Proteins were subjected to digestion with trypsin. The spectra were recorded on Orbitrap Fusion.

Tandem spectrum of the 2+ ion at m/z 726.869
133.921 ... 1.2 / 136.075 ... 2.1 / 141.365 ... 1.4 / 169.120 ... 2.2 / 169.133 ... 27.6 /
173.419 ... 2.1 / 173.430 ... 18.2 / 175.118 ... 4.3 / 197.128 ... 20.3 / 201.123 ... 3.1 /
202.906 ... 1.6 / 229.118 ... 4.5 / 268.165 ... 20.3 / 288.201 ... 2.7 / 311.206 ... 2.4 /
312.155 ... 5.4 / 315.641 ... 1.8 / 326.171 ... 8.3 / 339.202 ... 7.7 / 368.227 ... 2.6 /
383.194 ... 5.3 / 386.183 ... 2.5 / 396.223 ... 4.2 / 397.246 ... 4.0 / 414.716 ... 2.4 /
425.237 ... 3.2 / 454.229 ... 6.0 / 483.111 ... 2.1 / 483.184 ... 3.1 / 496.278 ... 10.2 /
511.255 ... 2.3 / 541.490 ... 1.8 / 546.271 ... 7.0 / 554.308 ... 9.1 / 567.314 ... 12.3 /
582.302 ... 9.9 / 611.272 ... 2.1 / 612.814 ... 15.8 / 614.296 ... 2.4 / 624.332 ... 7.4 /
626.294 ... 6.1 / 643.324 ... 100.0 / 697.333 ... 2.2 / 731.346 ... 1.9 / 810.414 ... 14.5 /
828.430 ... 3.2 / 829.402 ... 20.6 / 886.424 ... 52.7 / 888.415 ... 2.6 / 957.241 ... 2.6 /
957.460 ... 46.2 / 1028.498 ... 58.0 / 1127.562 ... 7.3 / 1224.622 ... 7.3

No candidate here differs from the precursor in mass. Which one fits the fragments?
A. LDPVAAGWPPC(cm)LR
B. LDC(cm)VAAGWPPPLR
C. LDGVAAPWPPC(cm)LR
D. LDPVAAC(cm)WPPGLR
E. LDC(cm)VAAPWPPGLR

Chosen: A (LDPVAAGWPPC(cm)LR). Tally of matched b and y ions: 18 for A, 5 for B, 10 for C, 13 for D and 5 for E.

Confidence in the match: firm
Fragment annotation: 175.118: y1+, 288.201: y2+, 546.271: y4+, 643.324: y5+, 829.402: y6+, 886.424: y7+, 957.460: y8+, 1028.498: y9+, 1127.562: y10+, 1224.622: y11+, 612.814: y11++, 229.118: b2+, 326.171: b3+, 425.237: b4+, 496.278: b5+, 567.314: b6+, 624.332: b7+, 810.414: b8+, 626.294: y5-NH3+, 201.123: a2+, 397.246: a4+, 169.133: internal PV-CO, 197.128: internal PV, 268.165: internal PVA, 312.155: internal DPV, 339.202: internal PVAA, 383.194: internal DPVA, 386.183: internal AAGW, 396.223: internal PVAAG, 582.302: internal PVAAGW